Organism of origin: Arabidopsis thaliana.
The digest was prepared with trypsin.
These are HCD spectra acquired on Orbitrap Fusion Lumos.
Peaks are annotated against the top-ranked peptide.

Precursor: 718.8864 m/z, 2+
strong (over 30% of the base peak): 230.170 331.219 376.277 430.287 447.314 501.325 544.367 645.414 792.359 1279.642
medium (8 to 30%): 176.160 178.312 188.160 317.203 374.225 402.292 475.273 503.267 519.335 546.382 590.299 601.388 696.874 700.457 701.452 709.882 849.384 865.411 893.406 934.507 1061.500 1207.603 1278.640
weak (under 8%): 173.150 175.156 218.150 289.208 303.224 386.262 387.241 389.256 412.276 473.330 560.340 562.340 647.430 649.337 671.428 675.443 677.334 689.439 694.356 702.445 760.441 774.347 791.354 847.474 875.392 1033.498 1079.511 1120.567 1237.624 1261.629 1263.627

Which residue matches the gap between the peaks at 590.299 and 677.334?
The observed gap, 87.035, agrees with the residue mass of serine (S), 87.032.

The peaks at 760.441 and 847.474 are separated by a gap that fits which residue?
Gap 87.033: serine (S), residue mass 87.032.

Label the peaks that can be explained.
230.17 [intact tag], 289.21 [a1], 317.20 [b1], 374.23 [b2], 376.28 [y1], 430.29 [y2-NH3], 447.31 [y2], 475.27 [a3], 503.27 [b3], 544.37 [y3], 590.30 [b4], 645.41 [y4], 649.34 [a5], 677.33 [b5], 709.88 [p-H2O++], 760.44 [y5], 774.35 [b6-H2O], 792.36 [b6], 847.47 [y6], 865.41 [a7], 875.39 [b7-H2O], 893.41 [b7], 934.51 [y7], 1033.50 [a9], 1061.50 [b9], 1120.57 [y9]

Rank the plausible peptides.
[TMT6plex]-SGESSDTPAK[TMT6plex]
Assignment confidence: confident

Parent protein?
DEK domain-containing chromatin-associated protein 2 (DEK2, Q84JB7), residues 265 to 274; number of other genes with the same peptide: 2.

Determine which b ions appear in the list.
b1, b2, b3, b4, b5, b6, b7 and b9.

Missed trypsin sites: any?
Zero.